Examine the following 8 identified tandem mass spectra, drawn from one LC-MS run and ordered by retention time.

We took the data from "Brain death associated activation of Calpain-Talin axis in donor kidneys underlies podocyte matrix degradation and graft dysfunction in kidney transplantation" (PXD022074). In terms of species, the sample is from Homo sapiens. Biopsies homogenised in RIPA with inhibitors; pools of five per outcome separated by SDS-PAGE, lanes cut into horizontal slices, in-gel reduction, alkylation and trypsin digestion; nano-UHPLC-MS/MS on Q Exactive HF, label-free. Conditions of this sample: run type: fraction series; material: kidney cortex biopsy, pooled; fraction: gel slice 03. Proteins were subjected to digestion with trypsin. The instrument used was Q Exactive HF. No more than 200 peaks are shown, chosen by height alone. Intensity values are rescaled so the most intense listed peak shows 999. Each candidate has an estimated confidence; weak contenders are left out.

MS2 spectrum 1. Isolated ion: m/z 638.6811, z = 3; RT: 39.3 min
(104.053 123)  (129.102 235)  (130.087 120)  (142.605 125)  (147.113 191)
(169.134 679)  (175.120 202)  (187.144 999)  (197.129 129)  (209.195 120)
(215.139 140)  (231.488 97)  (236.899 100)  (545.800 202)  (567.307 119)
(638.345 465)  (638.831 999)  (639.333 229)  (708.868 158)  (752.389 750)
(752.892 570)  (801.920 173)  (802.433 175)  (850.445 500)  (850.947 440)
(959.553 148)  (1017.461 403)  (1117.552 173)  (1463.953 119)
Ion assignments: y1 at 175.120, a2 at 187.144, b2-H2O at 197.129, b2 at 215.139, b6-H2O at 567.307, y12++ at 708.868, y13++ at 752.389, y13++ iso1 at 752.892, y14++ at 801.920, y6 at 802.433, y15++ at 850.445, y15++ iso1 at 850.947, y9 at 1117.552
Best hit: TLPVSSLVEEGEKQNKR (fairly high)
Monoisotopic mass: 1913.0218 Da | Organism: Homo sapiens | Order not shown by the fragments: T1-L2, S6-V8, E9-G11, E12-K16

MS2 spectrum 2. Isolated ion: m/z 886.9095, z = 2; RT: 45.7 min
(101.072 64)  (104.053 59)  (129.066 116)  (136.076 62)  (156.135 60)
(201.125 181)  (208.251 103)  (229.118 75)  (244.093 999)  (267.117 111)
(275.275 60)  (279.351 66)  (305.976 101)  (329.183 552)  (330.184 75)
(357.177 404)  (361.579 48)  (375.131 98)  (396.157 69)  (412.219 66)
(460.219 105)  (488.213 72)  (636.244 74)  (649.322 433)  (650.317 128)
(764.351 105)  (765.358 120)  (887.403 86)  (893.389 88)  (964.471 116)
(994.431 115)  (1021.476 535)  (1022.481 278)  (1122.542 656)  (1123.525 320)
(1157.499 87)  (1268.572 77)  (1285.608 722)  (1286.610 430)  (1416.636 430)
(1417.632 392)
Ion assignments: a2 at 101.072, M immonium at 104.053, b2 at 129.066, Y immonium at 136.076, TV internal at 201.125, DI internal at 229.118, b3 at 244.093, a4 at 329.183, a4 iso1 at 330.184, b4 at 357.177, VDC(+57.02) internal at 375.131, MYT internal at 396.157, a5 at 460.219, b5 at 488.213, y4 at 649.322, y5 at 764.351, y12++ at 765.358, y7 at 964.471, y8 at 1021.476, y8 iso1 at 1022.481, y9 at 1122.542, y10-NH3 at 1268.572, y10 at 1285.608, y10 iso1 at 1286.610, y11 at 1416.636, y11 iso1 at 1417.632
Best hit: GADIMYTGTVDC(+57.02)WRK (high)
Monoisotopic mass: 1771.8022 Da | Order not shown by the fragments: G1-A2, T9-V10, C12-K15

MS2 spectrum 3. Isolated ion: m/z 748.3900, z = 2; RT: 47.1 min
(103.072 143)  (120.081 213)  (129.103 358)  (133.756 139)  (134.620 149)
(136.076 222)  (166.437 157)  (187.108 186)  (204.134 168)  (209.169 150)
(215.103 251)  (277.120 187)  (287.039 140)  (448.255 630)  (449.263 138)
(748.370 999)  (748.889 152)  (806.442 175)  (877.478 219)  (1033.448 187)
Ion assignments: F immonium at 120.081, y1-H2O at 129.103, a2 at 187.108, y2 at 204.134, b2 at 215.103, FE internal at 277.120, y4 at 448.255, y4 iso1 at 449.263, y8 at 806.442, y9 at 877.478
Best hit: DVFEKATVSAPFGK (fairly high)
Monoisotopic mass: 1494.7718 Da | Organism: Homo sapiens | Order not shown by the fragments: D1-V2, F3-K5, T7-A10, P11-F12, G13-K14

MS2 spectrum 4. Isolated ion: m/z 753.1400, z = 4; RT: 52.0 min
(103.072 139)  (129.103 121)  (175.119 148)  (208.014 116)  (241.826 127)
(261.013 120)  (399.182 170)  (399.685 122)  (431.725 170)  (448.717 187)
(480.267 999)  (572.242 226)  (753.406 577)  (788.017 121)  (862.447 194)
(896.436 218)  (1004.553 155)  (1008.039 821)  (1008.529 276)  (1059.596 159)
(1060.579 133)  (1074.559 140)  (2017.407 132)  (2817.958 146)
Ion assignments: y1 at 175.119, b7++ at 399.182, b7++ iso1 at 399.685, y8++ at 431.725, b8++ at 448.717, y4 at 480.267, b5 at 572.242, y8 at 862.447, b8 at 896.436, y19++ at 1008.039, b20++ at 1074.559
Best hit: DRDGQPQVVPVEGSLREVSVPGLDPAHR (fairly high)
Monoisotopic mass: 3008.5428 Da | Organism: Homo sapiens | Order not shown by the fragments: D1-Q5, P6-Q7, P10-V20, P21-D24, P25-H27

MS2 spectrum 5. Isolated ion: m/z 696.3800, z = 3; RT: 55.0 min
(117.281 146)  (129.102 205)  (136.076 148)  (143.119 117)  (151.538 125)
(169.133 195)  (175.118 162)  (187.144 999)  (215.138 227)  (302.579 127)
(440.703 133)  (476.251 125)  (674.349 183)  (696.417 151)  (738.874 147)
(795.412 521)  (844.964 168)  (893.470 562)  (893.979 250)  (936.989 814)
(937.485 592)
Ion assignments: y1 at 175.118, a2 at 187.144, b2 at 215.138, y11++ at 674.349, y12++ at 738.874, y13++ at 795.412, y15++ at 893.470, y15++ iso1 at 893.979, y16++ at 936.989, y16++ iso1 at 937.485
Best hit: TLSPVLESPRDLQFSEIR (fairly high)
Monoisotopic mass: 2086.1059 Da | Order not shown by the fragments: T1-L2, P4-V5, S8-I17

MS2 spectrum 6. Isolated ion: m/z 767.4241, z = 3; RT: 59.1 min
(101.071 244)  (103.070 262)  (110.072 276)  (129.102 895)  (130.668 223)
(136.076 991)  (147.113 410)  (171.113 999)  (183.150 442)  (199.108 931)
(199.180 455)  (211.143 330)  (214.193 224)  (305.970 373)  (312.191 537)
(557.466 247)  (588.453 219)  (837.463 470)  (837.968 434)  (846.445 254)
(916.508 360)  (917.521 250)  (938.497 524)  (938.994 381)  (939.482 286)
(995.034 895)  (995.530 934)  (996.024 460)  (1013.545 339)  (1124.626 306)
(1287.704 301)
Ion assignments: Q immonium at 101.071, y1-H2O at 129.102, Y immonium at 136.076, y1 at 147.113, a2 at 171.113, PL-CO internal at 183.150, b2 at 199.108, PL internal at 211.143, b3 at 312.191, y15++ at 837.463, y15++ iso1 at 837.968, y9 at 916.508, y17++ at 938.497, y17++ iso1 at 938.994, y18++ at 995.034, y18++ iso1 at 995.530, y18++ iso2 at 996.024, b10 at 1124.626
Best hit: TPLLSDIRIDYPPSSVVQATK (fairly high)
Monoisotopic mass: 2299.2424 Da | Organism: Homo sapiens | Order not shown by the fragments: T1-P2, S5-D6, I7-D10, Y11-P12, P13-T20

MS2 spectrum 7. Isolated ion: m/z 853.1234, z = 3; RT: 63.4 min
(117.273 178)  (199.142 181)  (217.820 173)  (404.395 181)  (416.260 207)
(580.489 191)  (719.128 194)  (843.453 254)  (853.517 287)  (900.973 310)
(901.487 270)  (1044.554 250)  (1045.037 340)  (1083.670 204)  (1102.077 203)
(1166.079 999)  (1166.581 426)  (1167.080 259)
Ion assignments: y4 at 416.260, y16++ at 843.453, y17++ at 900.973, y20++ at 1044.554, y21++ at 1102.077, y23++ at 1166.079, y23++ iso1 at 1166.581, y23++ iso2 at 1167.080
Best hit: ILGADTSVDLEETGRVLSIGDGIAR (fairly high)
Monoisotopic mass: 2556.3395 Da | Organism: Homo sapiens | Order not shown by the fragments: G3-A4, T6-V8, L10-D21, G22-R25

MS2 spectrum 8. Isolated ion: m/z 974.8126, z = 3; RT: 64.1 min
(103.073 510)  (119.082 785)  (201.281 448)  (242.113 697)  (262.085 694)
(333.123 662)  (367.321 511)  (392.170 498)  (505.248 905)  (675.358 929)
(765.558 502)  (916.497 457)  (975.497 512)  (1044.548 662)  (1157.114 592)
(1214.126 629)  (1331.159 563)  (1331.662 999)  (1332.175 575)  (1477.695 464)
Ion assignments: b2 at 262.085, b3 at 333.123, y3 at 392.170, y4 at 505.248, y6 at 675.358, y8 at 916.497, y9 at 1044.548, y22++ at 1214.126, y24++ at 1331.159, y24++ iso1 at 1331.662, y24++ iso2 at 1332.175
Best hit: TC(+57.02)AYDSLVIRDGDNNLAQQLAVLC(+57.02)GR (fairly high)
Monoisotopic mass: 2921.4124 Da | Organism: Homo sapiens | Order not shown by the fragments: T1-C2, D5-A17, Q19-L20, A21-V22, C24-R26